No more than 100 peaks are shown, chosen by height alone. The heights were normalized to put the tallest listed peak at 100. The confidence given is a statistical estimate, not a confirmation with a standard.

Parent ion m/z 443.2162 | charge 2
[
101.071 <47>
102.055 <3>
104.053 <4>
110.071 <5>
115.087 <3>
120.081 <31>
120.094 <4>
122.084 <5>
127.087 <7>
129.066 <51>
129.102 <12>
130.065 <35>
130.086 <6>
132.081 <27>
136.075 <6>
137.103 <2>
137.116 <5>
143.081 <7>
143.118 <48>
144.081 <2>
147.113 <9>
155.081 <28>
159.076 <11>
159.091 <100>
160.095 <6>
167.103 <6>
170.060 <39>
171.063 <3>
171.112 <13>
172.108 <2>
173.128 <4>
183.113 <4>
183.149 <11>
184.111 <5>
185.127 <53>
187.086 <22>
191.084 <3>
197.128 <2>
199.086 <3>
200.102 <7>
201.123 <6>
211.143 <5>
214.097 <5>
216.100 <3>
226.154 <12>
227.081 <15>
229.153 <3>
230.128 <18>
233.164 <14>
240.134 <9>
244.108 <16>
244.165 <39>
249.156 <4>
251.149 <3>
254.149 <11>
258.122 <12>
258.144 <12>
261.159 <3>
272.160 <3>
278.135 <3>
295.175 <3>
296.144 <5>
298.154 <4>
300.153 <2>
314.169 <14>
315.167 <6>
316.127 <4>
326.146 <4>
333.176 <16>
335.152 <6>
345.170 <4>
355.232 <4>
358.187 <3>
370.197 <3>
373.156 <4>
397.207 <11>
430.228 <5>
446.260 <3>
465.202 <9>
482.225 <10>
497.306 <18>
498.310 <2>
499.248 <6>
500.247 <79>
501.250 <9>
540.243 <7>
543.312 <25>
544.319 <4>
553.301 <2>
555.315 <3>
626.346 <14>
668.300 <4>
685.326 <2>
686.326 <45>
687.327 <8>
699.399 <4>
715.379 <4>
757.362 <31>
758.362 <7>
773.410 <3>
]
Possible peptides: {"GAAWWER[Label:13C(6)15N(4)]": 0.98}
Mods: a heavy SILAC label on R7 | Theoretical neutral mass: 884.4169 Da | Error: +1.1 ppm | Intensity explained: 38% | Backbone bonds with an ion: 5 of 6 | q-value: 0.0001 | Source protein: TATA box-binding protein-associated factor RNA polymerase I subunit C (TAF1C, Q15572) | Position in protein: 729-735 | Taxon: Homo sapiens | Stretches of unproven order: G1-A2
Fragment ions: y1 at 185.127; y2 at 314.169; y3 at 500.247; y4 at 686.326; y5 at 757.362; b2 at 129.066; b3 at 200.102; y4-NH3^2 at 335.152; a2 at 101.071; a3 at 172.108; imm. E at 102.055; imm. W at 159.091; imm. W M+1 at 160.095; y3 M+1 at 501.250; y4 M+1 at 687.327; y5 M+1 at 758.362

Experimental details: Sample species: Homo sapiens. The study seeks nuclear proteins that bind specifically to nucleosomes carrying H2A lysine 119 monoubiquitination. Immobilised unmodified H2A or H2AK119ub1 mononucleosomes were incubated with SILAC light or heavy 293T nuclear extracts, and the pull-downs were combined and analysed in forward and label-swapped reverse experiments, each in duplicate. SILAC-labelled 293T nuclear extract; pull-down with biotinylated H2A or H2AK119ub1 mononucleosomes on streptavidin beads; light and heavy eluates combined, in-gel digested; nano-LC-MS/MS on Easy nLC 1000 with Q Exactive. The sample: strain: HEK293T; material: nuclear extract pull-down; extract: mononucleosome pull-down, in-gel digest; bait: H2AK119ub1 mononucleosome and unmodified H2A mononucleosome mixed. Peptides were generated by digestion with trypsin. Tandem mass spectra were obtained on Q Exactive by means of HCD fragmentation.